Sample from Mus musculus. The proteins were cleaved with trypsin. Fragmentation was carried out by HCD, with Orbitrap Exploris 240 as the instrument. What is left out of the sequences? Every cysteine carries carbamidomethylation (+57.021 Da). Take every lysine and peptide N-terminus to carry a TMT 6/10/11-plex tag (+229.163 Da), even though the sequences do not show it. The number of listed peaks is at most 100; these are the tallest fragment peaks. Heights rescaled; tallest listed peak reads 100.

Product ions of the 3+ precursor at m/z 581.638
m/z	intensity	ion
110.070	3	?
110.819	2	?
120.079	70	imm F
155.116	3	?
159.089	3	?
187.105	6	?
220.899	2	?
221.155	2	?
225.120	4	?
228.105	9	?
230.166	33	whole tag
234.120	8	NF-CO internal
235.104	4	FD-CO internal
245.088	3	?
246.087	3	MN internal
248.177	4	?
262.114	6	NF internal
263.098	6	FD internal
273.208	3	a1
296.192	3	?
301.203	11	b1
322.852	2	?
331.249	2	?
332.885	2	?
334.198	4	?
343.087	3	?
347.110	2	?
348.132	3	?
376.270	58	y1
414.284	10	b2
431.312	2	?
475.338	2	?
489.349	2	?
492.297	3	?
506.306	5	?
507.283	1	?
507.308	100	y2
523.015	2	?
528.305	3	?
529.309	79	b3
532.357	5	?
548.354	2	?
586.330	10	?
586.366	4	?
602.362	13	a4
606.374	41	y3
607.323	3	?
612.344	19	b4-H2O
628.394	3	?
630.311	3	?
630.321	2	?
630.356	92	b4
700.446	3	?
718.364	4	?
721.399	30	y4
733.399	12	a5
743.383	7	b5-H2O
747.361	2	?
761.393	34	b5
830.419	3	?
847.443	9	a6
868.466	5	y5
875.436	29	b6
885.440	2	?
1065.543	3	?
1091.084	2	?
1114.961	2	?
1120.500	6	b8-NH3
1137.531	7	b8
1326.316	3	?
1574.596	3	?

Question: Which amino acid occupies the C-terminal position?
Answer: Lysine [K].

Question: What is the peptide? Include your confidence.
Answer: ALDTMNFDVMK (0.99)

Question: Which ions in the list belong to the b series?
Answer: b1, b2, b3, b4, b5, b6 and b8.

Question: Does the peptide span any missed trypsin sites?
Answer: The peptide contains none.

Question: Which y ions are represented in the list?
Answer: y1, y2, y3, y4 and y5.